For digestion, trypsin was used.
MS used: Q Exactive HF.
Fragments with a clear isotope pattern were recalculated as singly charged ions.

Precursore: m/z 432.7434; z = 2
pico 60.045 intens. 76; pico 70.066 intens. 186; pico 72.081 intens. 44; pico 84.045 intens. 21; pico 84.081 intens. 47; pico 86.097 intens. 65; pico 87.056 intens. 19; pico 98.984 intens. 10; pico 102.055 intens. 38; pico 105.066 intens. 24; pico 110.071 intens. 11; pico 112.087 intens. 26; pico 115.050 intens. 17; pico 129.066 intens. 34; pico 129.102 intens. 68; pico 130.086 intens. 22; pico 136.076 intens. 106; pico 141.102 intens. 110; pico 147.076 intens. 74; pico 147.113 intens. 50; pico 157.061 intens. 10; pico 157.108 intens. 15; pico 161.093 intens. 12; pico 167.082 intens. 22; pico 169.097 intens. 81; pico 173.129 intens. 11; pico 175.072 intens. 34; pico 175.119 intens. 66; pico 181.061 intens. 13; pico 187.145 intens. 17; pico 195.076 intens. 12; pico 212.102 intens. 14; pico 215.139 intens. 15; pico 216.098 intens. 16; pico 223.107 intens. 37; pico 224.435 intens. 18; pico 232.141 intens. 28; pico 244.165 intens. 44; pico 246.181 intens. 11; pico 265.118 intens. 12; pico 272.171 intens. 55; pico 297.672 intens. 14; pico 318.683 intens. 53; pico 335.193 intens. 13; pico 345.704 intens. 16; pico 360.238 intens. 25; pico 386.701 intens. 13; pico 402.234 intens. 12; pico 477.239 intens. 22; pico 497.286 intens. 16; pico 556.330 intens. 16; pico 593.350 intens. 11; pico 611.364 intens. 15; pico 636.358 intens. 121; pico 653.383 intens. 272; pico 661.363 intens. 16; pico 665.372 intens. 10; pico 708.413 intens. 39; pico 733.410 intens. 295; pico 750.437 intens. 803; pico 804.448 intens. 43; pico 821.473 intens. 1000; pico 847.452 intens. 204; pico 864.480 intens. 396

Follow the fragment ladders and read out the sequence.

At charge 2+, a precursor m/z of 432.7434 gives a neutral mass of 863.472 Da.

From the C-terminus, the y series, with water plus one proton (19.018) as its origin:
y1 175.119: +156.101 = R
y2 272.171: +97.052 = P
y4 556.330: +284.159 = maybe Q + R; order not shown
y5 653.383: +97.053 = P
y6 750.437: +97.054 = P
Gap between the last y ion and the whole peptide (MH+): 114.04 = perhaps N, or G + G

b series (read from the N-terminus; start 1.007, a proton):
b(n) 115.050: +114.043 = perhaps N, or G + G
b(n) 212.102: +97.052 = P

That gives (114.043 Da)PP(284.159 Da)PR; these steps do not settle the rest.

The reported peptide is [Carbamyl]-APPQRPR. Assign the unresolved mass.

Gap 114.043 -> [Carbamyl]-A (114.043)
Gap 284.159 -> QR (284.160)
Peptide mass: 863.473 Da (calculated).

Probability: 90%
Peak labels:
175.119 y1
272.171 y2
556.330 y4
653.383 y5
750.437 y6
115.050 b1
212.102 b2
157.108 y1-H2O
636.358 y5-NH3
318.683 y5-NH3^2
733.410 y6-NH3
87.056 a1
864.480 p
70.066 imm(P)
84.045 imm(Q-NH3)
112.087 imm(R-NH3)